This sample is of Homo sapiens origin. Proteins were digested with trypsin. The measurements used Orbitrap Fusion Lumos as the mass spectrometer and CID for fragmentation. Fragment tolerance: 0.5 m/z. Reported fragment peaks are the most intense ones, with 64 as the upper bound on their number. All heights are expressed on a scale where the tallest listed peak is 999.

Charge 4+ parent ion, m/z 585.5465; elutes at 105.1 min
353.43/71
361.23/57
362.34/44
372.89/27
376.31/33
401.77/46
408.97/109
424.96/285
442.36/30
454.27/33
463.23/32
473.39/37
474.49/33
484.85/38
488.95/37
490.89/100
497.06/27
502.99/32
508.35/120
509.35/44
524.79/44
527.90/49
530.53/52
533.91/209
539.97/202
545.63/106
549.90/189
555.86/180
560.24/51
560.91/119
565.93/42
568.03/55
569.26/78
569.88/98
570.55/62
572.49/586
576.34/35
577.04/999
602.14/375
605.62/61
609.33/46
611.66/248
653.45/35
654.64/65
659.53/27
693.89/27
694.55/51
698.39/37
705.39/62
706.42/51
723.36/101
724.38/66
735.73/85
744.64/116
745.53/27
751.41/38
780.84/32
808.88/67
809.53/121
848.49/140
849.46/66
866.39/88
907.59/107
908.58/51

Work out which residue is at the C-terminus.
Arginine, written R.

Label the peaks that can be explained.
602.14 = b8++ | 611.66 = b14+++ | 508.35 = y3 | 744.64 = b11++ | 907.59 = b14-H2O++ | 545.63 = b7++ | 723.36 = y5 | 866.39 = b13++ | 361.23 = y2 | 609.33 = y4 | 509.35 = y3 isotope | 454.27 = a2

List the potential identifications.
[TMT6plex]-DHIEDHLLPSTENTFWR (confidence 0.99)

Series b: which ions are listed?
b7, b8, b11, b13 and b14.